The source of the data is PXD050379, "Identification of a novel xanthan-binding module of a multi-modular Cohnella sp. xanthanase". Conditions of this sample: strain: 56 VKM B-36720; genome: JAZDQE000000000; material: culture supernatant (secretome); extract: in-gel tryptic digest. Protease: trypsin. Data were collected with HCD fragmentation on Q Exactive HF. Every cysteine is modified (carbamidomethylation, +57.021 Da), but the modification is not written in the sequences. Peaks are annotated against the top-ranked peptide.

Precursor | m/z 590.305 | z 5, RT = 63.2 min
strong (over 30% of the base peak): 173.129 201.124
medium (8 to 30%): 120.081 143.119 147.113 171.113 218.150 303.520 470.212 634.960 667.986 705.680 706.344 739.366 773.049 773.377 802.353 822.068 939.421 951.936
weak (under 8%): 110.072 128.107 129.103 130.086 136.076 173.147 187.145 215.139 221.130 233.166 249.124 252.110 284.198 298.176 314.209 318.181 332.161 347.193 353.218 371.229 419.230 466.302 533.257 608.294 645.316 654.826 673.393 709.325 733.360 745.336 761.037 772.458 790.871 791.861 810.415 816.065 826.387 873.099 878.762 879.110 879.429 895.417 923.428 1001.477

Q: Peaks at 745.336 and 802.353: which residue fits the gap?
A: A difference of 57.017 is observed; it matches glycine (G), residue mass 57.021.

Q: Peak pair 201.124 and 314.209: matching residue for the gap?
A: The gap amounts to 113.085; the matching residue is leucine or isoleucine (L/I) at residue mass 113.084.

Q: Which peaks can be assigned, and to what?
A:
147.11,y1
218.15,y2
347.19,y3
533.26,y5
745.34,y7
802.35,y8
939.42,y9
470.21,y9^2
790.87,y14^2
826.39,y15^2
923.43,y17^2
951.94,y18^2
634.96,y18^3
1001.48,y19^2
667.99,y19^3
705.68,y20^3
739.37,y21^3
773.05,y22^3
822.07,y23^3
878.76,y25^3
201.12,b2
314.21,b3
371.23,b4
129.10,y1-H2O
130.09,y1-NH3
353.22,b4-H2O
466.30,b5-H2O
173.13,a2
143.12,int. LG-CO
171.11,int. LG
187.15,int. TL-CO
215.14,int. TL
221.13,int. FT-CO
249.12,int. FT
252.11,int. GGH
284.20,int. ILG
318.18,int. GLF
419.23,int. GLFT
110.07,Imm-H
120.08,Imm-F
136.08,Imm-Y
773.38,y22^3 13C

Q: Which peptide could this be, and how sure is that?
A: SILGLFTTLVGGHAYELHVHGPDADEAK (confident, 99%)

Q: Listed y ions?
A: y1, y2, y3, y5, y7, y8, y9, y14, y15, y17, y18, y19, y20, y21, y22, y23 and y25.

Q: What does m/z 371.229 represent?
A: The peak at m/z 371.229 belongs to b4, i.e. the first 4 residues (SILG), charge 1+.

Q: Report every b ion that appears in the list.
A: b2, b3 and b4.